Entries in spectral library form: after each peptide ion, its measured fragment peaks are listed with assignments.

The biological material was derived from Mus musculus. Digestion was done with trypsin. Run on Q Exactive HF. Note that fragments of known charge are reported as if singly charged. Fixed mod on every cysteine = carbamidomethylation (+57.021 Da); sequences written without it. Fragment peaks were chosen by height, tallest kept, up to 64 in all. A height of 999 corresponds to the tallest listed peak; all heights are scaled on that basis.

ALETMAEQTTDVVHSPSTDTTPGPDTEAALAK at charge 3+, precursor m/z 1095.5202
> 157.134,117 a2
> 185.128,128 b2
> 213.087,26 int(PD)
> 218.150,18 y2
> 301.010,12
> 314.171,34 b3
> 326.171,19
> 331.234,15 y3
> 344.128,17
> 352.185,20
> 397.208,79 b4-H2O
> 415.164,16
> 415.218,100 b4
> 434.176,11
> 435.224,14
> 452.249,14
> 452.547,12
> 453.232,16
> 470.261,24
> 473.309,35 y5
> 528.250,52 b5-H2O
> 546.259,37 b5
> 599.286,35 b6-H2O
> 617.300,13 b6
> 628.710,13
> 684.261,14
> 703.398,65 y7
> 739.325,27
> 746.342,21 b7
> 915.478,63 y9
> 948.448,37 y19++
> 997.991,33 y20++
> 1068.491,15
> 1069.553,999 y11
> 1100.498,26
> 1116.533,18
> 1171.607,21
> 1207.084,85
> 1241.557,17
> 1261.589,21 y25-NH3++
> 1262.107,29
> 1270.121,49 y25++
> 1271.652,51 y13
> 1326.125,29 y26-NH3++
> 1336.143,39
> 1386.673,20 y14
> 1551.720,44
> 1671.798,141 y17
> 1759.838,19
> 1986.147,17
> 1995.952,66
> 2132.721,17
> 2172.758,17
> 2310.112,61 y23
> 2410.153,124
> 2556.000,30
> 2668.269,160 y26
> 2739.300,571 y27
> 2870.333,118 y28
> 2944.524,18
> 2971.388,118 y29
> 3119.860,19
> 3137.286,17
> 3304.710,18
Match probability: 0.99